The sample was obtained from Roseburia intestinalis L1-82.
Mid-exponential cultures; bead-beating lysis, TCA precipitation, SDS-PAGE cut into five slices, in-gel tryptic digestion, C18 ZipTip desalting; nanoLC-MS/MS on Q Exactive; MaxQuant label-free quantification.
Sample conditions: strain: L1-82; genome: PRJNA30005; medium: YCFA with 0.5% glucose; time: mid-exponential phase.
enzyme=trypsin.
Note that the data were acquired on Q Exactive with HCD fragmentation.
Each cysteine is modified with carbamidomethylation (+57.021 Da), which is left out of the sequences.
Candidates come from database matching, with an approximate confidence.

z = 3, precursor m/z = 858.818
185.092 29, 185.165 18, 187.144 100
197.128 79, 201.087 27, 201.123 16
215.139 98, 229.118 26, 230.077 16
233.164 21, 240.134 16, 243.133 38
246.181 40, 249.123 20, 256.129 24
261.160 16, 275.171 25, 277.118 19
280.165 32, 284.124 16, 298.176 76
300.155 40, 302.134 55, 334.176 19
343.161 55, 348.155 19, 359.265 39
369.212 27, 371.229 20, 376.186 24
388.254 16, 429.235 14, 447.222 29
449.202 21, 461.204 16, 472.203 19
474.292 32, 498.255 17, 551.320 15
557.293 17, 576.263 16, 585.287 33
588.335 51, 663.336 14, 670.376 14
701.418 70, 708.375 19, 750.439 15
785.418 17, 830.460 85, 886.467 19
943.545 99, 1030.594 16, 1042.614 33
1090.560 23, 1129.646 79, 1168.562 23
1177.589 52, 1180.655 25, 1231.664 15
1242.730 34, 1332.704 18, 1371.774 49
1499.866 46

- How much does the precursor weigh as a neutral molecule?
  2573.432 Da, calculated as (m/z − 1.00728) × 3.

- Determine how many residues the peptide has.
  Number of residues: 23.

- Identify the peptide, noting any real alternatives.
  1. LTTAEFIDAIKELSVLELNDLVK: 99%

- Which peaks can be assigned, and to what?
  {"a2": 187.144, "y8": 943.545, "b2": 215.139, "y7": 830.460, "b2-H2O": 197.128, "y10": 1129.646, "b3-H2O": 298.176, "y6": 701.418, "internal-LND": 343.161, "internal-TAE": 302.134, "y5": 588.335, "y12": 1371.774, "y13": 1499.866, "internal-IDA": 300.155, "y2": 246.181, "y3": 359.265, "internal-EL": 243.133, "y11": 1242.730, "y9": 1042.614, "y4": 474.292, "internal-FIDA": 447.222, "internal-AE": 201.087, "b4-H2O": 369.212, "internal-ID": 229.118, "y21^2": 1180.655, "internal-FID": 376.186, "internal-FI-CO": 233.164, "internal-TAEF": 449.202, "internal-EF-CO": 249.123, "internal-IKE": 371.229, "internal-AEF": 348.155, "internal-ELND": 472.203, "internal-EF": 277.118, "b12": 1332.704, "b5-H2O": 498.255, "internal-ND": 230.077, "internal-LS": 201.123, "internal-TAE-H2O": 284.124, "internal-FI": 261.160, "y13^2": 750.439, "b6": 663.336, "internal-ELSV": 429.235}

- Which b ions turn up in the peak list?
  b2, b6 and b12.

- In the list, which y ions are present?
  y2, y3, y4, y5, y6, y7, y8, y9, y10, y11, y12, y13 and y21.

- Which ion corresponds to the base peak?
  m/z 187.144 represents a2, namely the first 2 residues (LT), charge 1+, minus CO.